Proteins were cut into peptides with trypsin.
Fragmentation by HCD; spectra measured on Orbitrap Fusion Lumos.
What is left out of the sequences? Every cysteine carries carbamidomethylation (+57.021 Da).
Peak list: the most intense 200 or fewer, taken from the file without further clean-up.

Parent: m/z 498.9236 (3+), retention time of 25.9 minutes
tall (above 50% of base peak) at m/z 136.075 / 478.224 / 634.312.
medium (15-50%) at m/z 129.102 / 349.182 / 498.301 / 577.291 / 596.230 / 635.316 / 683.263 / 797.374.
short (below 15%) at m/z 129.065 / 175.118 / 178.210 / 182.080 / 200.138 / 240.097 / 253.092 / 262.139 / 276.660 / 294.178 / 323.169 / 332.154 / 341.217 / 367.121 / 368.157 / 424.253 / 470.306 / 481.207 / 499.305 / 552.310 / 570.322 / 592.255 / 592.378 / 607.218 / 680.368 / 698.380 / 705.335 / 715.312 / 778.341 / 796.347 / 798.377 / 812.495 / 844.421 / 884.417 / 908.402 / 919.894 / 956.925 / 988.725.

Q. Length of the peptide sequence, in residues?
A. Residues: 13.

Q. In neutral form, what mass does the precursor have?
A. Taking the proton mass 1.00728 off the m/z and then multiplying by 3 gives 1493.749 Da.

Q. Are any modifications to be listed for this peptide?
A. No, nothing to report.

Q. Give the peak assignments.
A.
m/z 136.075: immonium Y
m/z 175.118: y1
m/z 200.138: a2
m/z 332.154: y3-NH3
m/z 341.217: b3
m/z 349.182: y3
m/z 424.253: b4-H2O
m/z 478.224: y4
m/z 552.310: b5-H2O
m/z 570.322: b5
m/z 577.291: y5
m/z 634.312: y6
m/z 635.316: y6 isotope
m/z 680.368: b6-H2O
m/z 698.380: b6
m/z 797.374: y7
m/z 798.377: y7 isotope
m/z 844.421: b7-NH3
m/z 908.402: y8-NH3

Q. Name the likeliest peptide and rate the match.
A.
- QVLTQQYGVESSR (confidence 99%)